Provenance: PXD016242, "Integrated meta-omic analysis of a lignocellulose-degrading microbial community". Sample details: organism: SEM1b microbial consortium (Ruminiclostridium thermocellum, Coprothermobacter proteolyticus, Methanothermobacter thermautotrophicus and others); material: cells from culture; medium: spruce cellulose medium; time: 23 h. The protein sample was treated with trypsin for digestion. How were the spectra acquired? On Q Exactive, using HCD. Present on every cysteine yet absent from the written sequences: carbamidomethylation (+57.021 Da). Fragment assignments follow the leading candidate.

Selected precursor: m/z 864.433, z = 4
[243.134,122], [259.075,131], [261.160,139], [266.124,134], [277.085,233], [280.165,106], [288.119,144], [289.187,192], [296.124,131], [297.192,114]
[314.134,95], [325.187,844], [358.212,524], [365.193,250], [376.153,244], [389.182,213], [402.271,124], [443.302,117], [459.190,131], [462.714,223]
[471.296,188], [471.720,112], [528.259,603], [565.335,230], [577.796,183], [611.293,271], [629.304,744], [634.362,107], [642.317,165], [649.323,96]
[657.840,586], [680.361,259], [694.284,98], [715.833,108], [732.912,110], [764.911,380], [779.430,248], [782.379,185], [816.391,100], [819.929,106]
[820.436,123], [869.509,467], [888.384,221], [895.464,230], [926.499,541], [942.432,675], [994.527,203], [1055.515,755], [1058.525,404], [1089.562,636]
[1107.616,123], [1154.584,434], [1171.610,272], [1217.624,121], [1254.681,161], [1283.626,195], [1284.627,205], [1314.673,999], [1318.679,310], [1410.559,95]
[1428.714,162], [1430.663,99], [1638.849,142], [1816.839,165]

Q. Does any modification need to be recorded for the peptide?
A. Yes - oxidation on M13.

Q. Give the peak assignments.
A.
1314.673,y11
325.187,internal-PLN
1055.515,b10
629.304,b6
942.432,b9
1089.562,y9
528.259,b5
657.840,y11 2+
926.499,y8
1154.584,b11
611.293,b6-H2O
680.361,y6
365.193,b4
779.430,y7
376.153,internal-VEM[Oxidation]
277.085,internal-EM[Oxidation]
565.335,y5
462.714,b9-H2O 2+
389.182,internal-PQY
1284.627,b12 iso1
1283.626,b12
289.187,y3
577.796,b11 2+
1816.839,b17
642.317,b12 2+
1428.714,y12
288.119,internal-TGE
1638.849,y14
266.124,b3
296.124,internal-PSE-H2O
259.075,internal-EM[Oxidation]-H2O
402.271,y4
820.436,y14 2+ iso1
243.134,internal-EL
1217.624,y10
471.720,b9 2+
715.833,b13 2+
819.929,y14 2+
1430.663,b13
649.323,y11-NH3 2+
314.134,internal-PSE

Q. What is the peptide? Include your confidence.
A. HGAVYTPSELVEM[Oxidation]VTGEPLNPQYFVDYLAAK
P(correct): 0.99